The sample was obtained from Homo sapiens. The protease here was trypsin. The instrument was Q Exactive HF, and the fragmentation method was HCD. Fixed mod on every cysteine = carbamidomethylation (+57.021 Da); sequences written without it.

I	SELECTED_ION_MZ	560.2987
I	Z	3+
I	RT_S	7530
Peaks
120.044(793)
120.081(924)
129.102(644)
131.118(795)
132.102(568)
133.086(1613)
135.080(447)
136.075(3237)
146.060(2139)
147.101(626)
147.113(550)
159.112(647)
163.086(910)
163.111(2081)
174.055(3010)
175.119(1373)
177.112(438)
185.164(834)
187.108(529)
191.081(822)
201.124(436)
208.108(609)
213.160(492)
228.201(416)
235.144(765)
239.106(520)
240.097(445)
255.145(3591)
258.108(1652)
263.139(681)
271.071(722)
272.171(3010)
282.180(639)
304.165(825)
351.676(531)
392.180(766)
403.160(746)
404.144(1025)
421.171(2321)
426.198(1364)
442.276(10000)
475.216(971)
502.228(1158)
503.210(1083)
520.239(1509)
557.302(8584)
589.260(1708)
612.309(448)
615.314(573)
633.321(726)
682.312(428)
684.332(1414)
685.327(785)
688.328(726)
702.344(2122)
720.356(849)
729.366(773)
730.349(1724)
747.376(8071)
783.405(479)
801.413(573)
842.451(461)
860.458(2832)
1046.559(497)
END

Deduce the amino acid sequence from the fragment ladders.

With m/z 560.2987 and charge 3+, the precursor has a neutral mass of 1677.874 Da.

y series | from C-terminus | start H2O + H+ (19.018):
y1 175.119: +156.101 = R
y2 272.171: +97.052 = P
y4 442.276: +170.105 = possibly A + V, or G + L/I
y5 557.302: +115.026 = D
y6 747.376: +190.074 = W(+3.99)
y7 860.458: +113.082 = L/I
y9 1046.559: +186.101 = possibly S + V
Final y -> MH+: 632.32 = an unresolved gap

The b-ion series, read from the N-terminus, with a start of 1.007 (one proton):
b2 258.108: +257.101 = possibly A + W, or C(+57.02) + P, or E + Q
b3 421.171: +163.063 = Y
b4 520.239: +99.068 = V
b5 633.321: +113.082 = L/I
b6 720.356: +87.035 = S

From b 720.356, y 860.458 and the neutral mass: 99.07 = V

Together the steps give [gap 257.101]YVLSVLW(kyn)D[gap 170.105]PR, with each open stretch written as its mass. I and L are not distinguished.

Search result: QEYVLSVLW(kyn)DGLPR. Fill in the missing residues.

The gap of 257.101 is QE, calculated 257.101.
The gap of 170.105 is GL, calculated 170.106.
Total: 1677.873 Da calculated, 1677.874 Da from the precursor.

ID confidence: fairly confident
Matched peaks:
- imm(Y), 136.075
- int. SV-CO, 159.112
- y1+, 175.119
- int. VL-CO, 185.164
- int. SV, 187.108
- int. LS, 201.124
- int. VL, 213.160
- int. YV-CO, 235.144
- b2-H2O+, 240.097
- y2-NH3+, 255.145
- b2+, 258.108
- int. YV, 263.139
- y2+, 272.171
- int. LW(kyn), 304.165
- int. EYV, 392.180
- b3-H2O+, 403.160
- b3-NH3+, 404.144
- b3+, 421.171
- y4+, 442.276
- b4-H2O+, 502.228
- b4-NH3+, 503.210
- b4+, 520.239
- y5+, 557.302
- b5-H2O+, 615.314
- b5+, 633.321
- b6-H2O+, 702.344
- b6+, 720.356
- y6-H2O+, 729.366
- y6-NH3+, 730.349
- y6+, 747.376
- b7-H2O+, 801.413
- y7-H2O+, 842.451
- y7+, 860.458
- y9+, 1046.559